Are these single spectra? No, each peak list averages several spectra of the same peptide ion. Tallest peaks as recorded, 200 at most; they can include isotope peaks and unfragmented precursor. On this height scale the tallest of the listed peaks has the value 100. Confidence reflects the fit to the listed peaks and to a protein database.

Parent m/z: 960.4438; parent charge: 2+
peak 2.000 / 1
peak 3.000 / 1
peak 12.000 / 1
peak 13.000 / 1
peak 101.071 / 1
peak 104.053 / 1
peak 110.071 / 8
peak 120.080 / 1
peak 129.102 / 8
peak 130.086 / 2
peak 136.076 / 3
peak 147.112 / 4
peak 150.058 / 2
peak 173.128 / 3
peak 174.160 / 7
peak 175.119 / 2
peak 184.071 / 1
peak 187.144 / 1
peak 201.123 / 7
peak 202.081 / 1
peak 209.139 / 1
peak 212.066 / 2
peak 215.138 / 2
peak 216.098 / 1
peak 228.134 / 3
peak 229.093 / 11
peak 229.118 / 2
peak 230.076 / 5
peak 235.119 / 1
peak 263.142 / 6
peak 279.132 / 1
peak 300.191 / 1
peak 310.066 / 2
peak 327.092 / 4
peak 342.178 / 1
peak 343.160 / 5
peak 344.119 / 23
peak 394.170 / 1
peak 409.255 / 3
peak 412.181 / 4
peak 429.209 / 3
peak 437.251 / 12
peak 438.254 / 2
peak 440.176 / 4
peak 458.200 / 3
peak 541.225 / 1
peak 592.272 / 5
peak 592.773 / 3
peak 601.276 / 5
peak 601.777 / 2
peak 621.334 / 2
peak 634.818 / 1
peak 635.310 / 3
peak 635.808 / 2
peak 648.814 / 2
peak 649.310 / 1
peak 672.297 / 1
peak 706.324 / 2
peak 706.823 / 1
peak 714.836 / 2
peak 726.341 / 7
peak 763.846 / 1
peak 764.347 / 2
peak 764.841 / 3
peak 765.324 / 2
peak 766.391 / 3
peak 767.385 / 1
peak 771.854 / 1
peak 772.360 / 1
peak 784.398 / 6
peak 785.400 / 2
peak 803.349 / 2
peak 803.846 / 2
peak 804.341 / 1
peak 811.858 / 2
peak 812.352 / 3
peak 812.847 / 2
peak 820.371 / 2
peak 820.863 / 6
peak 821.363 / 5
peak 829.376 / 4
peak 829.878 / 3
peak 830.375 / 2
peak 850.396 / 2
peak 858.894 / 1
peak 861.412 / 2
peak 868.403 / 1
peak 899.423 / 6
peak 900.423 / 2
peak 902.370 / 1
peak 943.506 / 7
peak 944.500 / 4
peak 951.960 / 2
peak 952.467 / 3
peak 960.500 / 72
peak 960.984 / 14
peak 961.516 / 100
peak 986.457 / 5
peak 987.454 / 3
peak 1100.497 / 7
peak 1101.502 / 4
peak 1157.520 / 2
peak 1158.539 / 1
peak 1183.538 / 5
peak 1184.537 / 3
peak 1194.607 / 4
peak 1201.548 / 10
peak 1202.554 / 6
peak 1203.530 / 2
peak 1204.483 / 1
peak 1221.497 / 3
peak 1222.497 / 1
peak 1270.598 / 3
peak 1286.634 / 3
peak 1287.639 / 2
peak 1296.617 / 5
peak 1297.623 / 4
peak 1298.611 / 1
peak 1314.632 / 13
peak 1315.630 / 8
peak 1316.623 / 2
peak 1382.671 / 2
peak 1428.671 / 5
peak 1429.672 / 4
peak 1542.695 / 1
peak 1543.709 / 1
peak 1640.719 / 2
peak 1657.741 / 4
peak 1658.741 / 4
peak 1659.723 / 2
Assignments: [(150.058, "y1 +M"), (263.142, "y2 +I"), (201.123, "b2 +SI"), (300.191, "b3 +V"), (437.251, "b4 +H"), (621.334, "b6 +PS"), (784.398, "b7 +Y"), (899.423, "b8 +N[Deamidated]"), (986.457, "b9 +S"), (1100.497, "b10 +N"), (1201.548, "b11 +T"), (601.276, "b11²⁺"), (1314.632, "b12 +L"), (1428.671, "b13 +N"), (714.836, "b13²⁺"), (771.854, "b14²⁺ +N"), (1657.741, "b15 +D"), (829.376, "b15²⁺"), (766.391, "b7-H2O"), (1183.538, "b11-H2O"), (592.272, "b11-H2O²⁺"), (1296.617, "b12-H2O"), (648.814, "b12-H2O²⁺"), (706.324, "b13-NH3²⁺"), (1640.719, "b15-NH3"), (820.863, "b15-NH3²⁺"), (173.128, "a2"), (409.255, "a4"), (1286.634, "a12"), (184.071, "internal SN-H2O"), (187.144, "internal TL-CO"), (202.081, "internal SN"), (215.138, "internal TL"), (216.098, "internal NT"), (228.134, "internal LN"), (229.093, "internal NN"), (229.118, "internal DI"), (230.076, "internal ND"), (235.119, "internal HP"), (342.178, "internal LNN"), (343.160, "internal NDI"), (344.119, "internal NND"), (104.053, "imm. M"), (110.071, "imm. H"), (136.076, "imm. Y"), (438.254, "b4 M+1"), (592.773, "b11-H2O²⁺ M+1"), (601.777, "b11²⁺ M+1"), (649.310, "b12-H2O²⁺ M+1"), (706.823, "b13-NH3²⁺ M+1"), (767.385, "b7-H2O M+1"), (772.360, "b14²⁺ M+1"), (785.400, "b7 M+1"), (821.363, "b15-NH3²⁺ M+1"), (829.878, "b15²⁺ M+1"), (830.375, "b15²⁺ M+2"), (900.423, "b8 M+1"), (987.454, "b9 M+1"), (1101.502, "b10 M+1"), (1184.537, "b11-H2O M+1"), (1202.554, "b11 M+1"), (1287.639, "a12 M+1"), (1297.623, "b12-H2O M+1"), (1298.611, "b12-H2O M+2"), (1315.630, "b12 M+1"), (1316.623, "b12 M+2"), (1429.672, "b13 M+1"), (1658.741, "b15 M+1"), (1659.723, "b15 M+2")]
Candidate: SIVHPSYN[Deamidated]SNTLNNDIM - secure, 99%
Modified residues: deamidation on N8 | Calculated monoisotopic mass: 1918.8731 Da | Cleavages seen: 14 of 16 | Residues the ladder does not order: S1-I2, P5-S6

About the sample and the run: Species of origin: Escherichia coli. Precursors were fragmented using HCD.